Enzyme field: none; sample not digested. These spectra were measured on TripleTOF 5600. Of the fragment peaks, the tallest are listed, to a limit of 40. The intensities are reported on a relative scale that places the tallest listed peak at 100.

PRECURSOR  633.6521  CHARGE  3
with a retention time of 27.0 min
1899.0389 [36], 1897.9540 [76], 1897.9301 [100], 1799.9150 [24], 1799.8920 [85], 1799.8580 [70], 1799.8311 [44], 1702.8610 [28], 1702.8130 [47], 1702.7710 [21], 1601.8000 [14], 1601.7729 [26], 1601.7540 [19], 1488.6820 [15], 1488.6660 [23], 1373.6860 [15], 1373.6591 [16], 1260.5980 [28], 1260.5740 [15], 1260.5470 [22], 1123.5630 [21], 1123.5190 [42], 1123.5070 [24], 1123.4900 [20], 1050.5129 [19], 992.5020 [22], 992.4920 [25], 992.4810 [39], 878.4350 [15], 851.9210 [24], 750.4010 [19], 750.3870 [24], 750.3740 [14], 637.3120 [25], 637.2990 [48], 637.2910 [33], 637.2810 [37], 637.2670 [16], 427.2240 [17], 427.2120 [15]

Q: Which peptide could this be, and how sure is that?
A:
1) VPTIDIHMNQIGFERE (confidence 99%)

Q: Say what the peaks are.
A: y(15) (1799.8580), y(14) (1702.8130), y(9) (1123.5190), y(8) (992.4810), y(5) (637.2910), y(13) (1601.7729), y(14)++ (851.9210), y(11) (1373.6591), y(7) (878.4350), y(12) (1488.6820), y(10) (1260.5740), y(6) (750.3740)

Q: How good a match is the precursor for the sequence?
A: Taking 633.6525 as the calculated m/z, the error equals -0.6 ppm.

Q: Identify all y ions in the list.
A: y5, y6, y7, y8, y9, y10, y11, y12, y13, y14 and y15.